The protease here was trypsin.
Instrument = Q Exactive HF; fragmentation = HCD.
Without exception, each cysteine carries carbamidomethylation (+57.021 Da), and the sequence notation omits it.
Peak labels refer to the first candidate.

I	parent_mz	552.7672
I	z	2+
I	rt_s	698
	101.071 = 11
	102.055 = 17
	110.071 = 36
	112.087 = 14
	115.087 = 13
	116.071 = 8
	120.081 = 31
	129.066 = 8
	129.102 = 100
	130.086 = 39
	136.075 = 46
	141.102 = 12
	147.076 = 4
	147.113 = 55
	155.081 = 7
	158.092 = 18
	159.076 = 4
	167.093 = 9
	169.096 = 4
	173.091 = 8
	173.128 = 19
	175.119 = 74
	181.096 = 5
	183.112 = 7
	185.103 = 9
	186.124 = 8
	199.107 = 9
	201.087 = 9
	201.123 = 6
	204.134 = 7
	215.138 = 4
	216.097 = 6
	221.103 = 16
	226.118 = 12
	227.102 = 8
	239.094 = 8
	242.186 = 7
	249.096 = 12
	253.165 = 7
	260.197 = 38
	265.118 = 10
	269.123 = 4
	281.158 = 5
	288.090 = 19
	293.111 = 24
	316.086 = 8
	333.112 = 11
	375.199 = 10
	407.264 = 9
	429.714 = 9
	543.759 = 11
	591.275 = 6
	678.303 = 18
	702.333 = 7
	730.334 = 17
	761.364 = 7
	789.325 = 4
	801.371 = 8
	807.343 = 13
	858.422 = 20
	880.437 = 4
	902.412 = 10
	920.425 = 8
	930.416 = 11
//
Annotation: 175.119: y1, 375.199: y3, 591.275: y5, 678.303: y6, 807.343: y7, 920.425: y8, 185.103: b1, 730.334: b6, 801.371: b7, 930.416: b8, 158.092: y1-NH3, 789.325: y7-H2O, 902.412: y8-H2O, 281.158: b2-NH3, 543.759: precursor-H2O^2, 102.055: Imm-E, 112.087: Imm-R-NH3
Candidates, best first:
* [Formyl]-RLESSEAER [moderate]
Neutral mass: 1103.520 Da